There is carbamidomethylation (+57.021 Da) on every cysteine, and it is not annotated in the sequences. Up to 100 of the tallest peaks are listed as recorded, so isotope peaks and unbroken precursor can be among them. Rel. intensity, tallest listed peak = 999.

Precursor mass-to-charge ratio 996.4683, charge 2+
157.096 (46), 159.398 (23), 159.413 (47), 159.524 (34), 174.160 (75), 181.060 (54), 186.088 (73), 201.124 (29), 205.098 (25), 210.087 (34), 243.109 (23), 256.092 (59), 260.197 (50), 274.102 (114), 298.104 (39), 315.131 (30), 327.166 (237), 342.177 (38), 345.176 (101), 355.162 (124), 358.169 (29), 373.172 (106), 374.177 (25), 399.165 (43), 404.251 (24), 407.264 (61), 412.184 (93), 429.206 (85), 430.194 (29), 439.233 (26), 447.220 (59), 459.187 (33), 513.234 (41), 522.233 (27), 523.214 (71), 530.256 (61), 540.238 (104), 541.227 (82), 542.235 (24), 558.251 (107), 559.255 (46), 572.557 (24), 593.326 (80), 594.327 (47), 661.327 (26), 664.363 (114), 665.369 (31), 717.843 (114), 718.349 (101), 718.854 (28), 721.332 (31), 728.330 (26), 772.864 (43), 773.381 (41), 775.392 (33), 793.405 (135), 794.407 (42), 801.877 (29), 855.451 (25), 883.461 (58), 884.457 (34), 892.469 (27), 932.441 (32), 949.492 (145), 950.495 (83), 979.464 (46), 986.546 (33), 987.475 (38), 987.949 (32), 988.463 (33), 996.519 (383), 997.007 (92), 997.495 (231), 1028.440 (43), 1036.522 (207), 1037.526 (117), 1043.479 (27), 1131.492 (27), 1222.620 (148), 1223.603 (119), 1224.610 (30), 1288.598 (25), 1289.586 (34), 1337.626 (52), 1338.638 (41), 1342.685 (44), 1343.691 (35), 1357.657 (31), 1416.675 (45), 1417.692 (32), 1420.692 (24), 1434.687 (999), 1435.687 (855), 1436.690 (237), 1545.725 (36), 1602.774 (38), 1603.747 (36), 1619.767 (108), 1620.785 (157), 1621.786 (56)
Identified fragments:
- y2 +LK, 260.197
- y3 +F, 407.264
- y5 +GE, 593.326
- y6 +A, 664.363
- y7 +E, 793.405
- y8 +V, 892.469
- y9 +G, 949.492
- y10 +S, 1036.522
- y11 +W, 1222.620
- y12 +D, 1337.626
- y13 +P, 1434.687
- y13²⁺, 717.843
- y15 +GQ, 1619.767
- b3 +ESG, 274.102
- b4 +V, 373.172
- b5 +G, 430.194
- b6 +Q, 558.251
- y7-H2O, 775.392
- y13-H2O, 1416.675
- y14-NH3, 1545.725
- y14-H2O²⁺, 772.864
- y15-NH3²⁺, 801.877
- b3-H2O, 256.092
- b4-H2O, 355.162
- b5-H2O, 412.184
- b6-H2O, 540.238
- b6-NH3, 541.227
- a4, 345.176
- a6, 530.256
- precursor-H2O²⁺, 987.475
- precursor-NH3²⁺, 987.949
- int GV, 157.096
- int GQ, 186.088
- int GVGQ, 342.177
- int PDW, 399.165
- int GEFL, 447.220
- b4 iso1, 374.177
- b6-NH3 iso1, 542.235
- b6 iso1, 559.255
- y5 iso1, 594.327
- y6 iso1, 665.369
- y13²⁺ iso1, 718.349
- y13²⁺ iso2, 718.854
- y7 iso1, 794.407
- y9 iso1, 950.495
- y10 iso1, 1037.526
- y12 iso1, 1338.638
- y13 iso1, 1435.687
- y13 iso2, 1436.690
Sequence: ESGVGQPDWSGVEAGEFLK, confident, 99%
Mods: none
Elemental formula: C88H130N22O31
Theoretical neutral mass: 1990.9272 Da
Error: -2.6 ppm
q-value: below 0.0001
Measured neutral mass: 1990.922 Da
Order taken from the database: E1-G3, G15-E16, L18-K19

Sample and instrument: In terms of species, the sample is from Cricetulus griseus. Experimental condition: strain: CHO-K1 (monoclonal antibody producing); material: cells; medium: SFM-II; treatment: temperature shift to 31 °C. The peptides result from digestion with trypsin. Fragmentation: HCD; instrument: Orbitrap Eclipse.